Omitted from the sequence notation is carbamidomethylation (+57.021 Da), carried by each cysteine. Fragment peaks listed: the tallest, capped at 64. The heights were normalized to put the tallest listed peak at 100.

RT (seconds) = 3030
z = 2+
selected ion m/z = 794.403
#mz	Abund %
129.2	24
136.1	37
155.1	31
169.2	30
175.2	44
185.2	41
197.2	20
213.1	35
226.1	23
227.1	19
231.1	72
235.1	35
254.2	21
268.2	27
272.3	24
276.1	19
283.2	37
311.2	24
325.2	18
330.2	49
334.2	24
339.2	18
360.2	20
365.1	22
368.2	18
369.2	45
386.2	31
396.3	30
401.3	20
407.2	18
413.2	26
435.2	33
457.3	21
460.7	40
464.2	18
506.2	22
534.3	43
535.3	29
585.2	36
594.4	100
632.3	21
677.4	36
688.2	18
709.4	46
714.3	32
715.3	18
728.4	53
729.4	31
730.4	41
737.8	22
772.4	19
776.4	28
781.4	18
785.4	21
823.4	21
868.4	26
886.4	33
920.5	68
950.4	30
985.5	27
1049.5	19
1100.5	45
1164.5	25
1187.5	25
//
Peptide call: LGPGVDVNYM[Oxidation]LHTR
How sure: high
Chemical formula: C69H110N20O21S | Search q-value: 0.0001 | Stretches of unproven order: N8-L11
Peak labels: 136.1 [imm(Y)], 175.2 [y1], 268.2 [b3], 276.1 [y2], 325.2 [b4], 396.3 [a5 or y3-NH3], 413.2 [y3], 632.3 [y10++], 709.4 [y12++], 737.8 [y13++], 785.4 [p-H2O++], 950.4 [y7], 1049.5 [y8], 1164.5 [y9]

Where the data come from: This sample is of Salmonella phage SPN3US origin. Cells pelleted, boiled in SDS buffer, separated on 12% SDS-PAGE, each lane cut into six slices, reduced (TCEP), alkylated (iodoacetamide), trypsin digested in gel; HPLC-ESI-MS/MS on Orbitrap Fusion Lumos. Sample conditions: material: cells; medium: M9CA medium with glucose. Protease for the digest: trypsin. The instrument in this experiment was Orbitrap Fusion Lumos. Fragment tolerance: 0.5 m/z.